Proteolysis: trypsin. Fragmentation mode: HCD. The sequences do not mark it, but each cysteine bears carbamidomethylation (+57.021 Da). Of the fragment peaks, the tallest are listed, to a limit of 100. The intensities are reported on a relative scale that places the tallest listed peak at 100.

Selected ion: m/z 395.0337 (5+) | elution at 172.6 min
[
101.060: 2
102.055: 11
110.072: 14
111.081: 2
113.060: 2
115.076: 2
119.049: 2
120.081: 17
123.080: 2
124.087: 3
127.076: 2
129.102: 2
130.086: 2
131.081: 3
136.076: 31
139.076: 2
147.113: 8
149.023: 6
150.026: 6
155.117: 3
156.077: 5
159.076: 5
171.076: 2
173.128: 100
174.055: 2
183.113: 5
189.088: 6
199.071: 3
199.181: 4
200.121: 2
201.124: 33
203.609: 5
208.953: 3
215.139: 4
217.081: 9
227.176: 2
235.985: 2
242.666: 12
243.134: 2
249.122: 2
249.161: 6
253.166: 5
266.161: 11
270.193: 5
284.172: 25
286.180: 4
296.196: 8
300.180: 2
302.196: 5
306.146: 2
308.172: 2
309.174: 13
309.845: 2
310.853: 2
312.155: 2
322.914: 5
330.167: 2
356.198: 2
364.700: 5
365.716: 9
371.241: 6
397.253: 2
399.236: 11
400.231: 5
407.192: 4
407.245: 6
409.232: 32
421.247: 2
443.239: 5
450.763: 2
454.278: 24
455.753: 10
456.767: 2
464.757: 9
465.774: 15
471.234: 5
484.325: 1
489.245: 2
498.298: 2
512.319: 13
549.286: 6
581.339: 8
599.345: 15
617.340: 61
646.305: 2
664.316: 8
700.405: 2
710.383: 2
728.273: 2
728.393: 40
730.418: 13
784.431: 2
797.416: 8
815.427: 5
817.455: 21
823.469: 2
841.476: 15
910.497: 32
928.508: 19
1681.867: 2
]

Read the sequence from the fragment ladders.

Charge 5+ and m/z 395.0337 put the neutral mass of the precursor at 1970.132 Da.

y series, C-terminal residue first, counted from water plus a proton (19.018):
y1 147.113: +128.095 = K
y2 284.172: +137.059 = H
y3 397.253: +113.081 = L/I
y4 454.278: +57.025 = G
y5 617.340: +163.062 = Y
y6 730.418: +113.078 = L/I
y7 817.455: +87.037 = S
Last y -> MH+ (whole peptide): 1153.68 = a gap of unknown composition

b ions, from the N-terminus, starting at a proton (1.007):
b2 270.193: +269.186 = a gap consistent with L/I + R
b3 399.236: +129.043 = E
b4 512.319: +113.083 = L/I
b5 599.345: +87.026 = S
b6 728.393: +129.048 = E
b7 841.476: +113.083 = L/I
b8 928.508: +87.032 = S

The complement of y 817.455 lies 226.18 from b 928.508: possibly L/I + L/I

Sequence with mass gaps: <269.186>ELSELS<226.18>SLYGLHK. I and L are not distinguished.

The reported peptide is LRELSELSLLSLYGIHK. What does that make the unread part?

Gap 269.186 -> LR (269.185)
Gap 226.18 -> LL (226.168)
Whole peptide: calculated 1970.120 Da, measured 1970.132.

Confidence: 99%
Identified fragments: 102.06 -> imm(E), 110.07 -> imm(H), 129.10 -> y1-H2O, 130.09 -> y1-NH3, 136.08 -> imm(Y), 147.11 -> y1, 173.13 -> int. LS-CO, 183.11 -> int. LS-H2O, 189.09 -> int. SE-CO, 199.07 -> int. SE-H2O, 199.18 -> int. LL-CO, 200.12 -> b3++, 201.12 -> int. LS, 215.14 -> int. EL-CO, 217.08 -> int. SE, 227.18 -> int. LL, 243.13 -> int. EL, 253.17 -> b2-NH3, 266.16 -> y2-H2O, 270.19 -> b2, 284.17 -> y2, 300.18 -> b5++, 308.17 -> int. GIH, 309.17 -> y5++, 310.85 -> y8+++, 312.16 -> int. ELS-H2O, 330.17 -> int. ELS, 364.70 -> b6++, 365.72 -> y6++, 371.24 -> a3, 397.25 -> y3, 399.24 -> b3, 400.23 -> y7-H2O++, 409.23 -> y7++, 421.25 -> b7++, 454.28 -> y4, 455.75 -> b8-H2O++, 456.77 -> y8-H2O++, 464.76 -> b8++, 465.77 -> y8++, 471.23 -> int. YGIH, 484.33 -> a4, 512.32 -> b4, 581.34 -> b5-H2O, 599.35 -> b5, 617.34 -> y5, 710.38 -> b6-H2O, 728.39 -> b6, 730.42 -> y6, 817.46 -> y7, 823.47 -> b7-H2O, 841.48 -> b7, 910.50 -> b8-H2O, 928.51 -> b8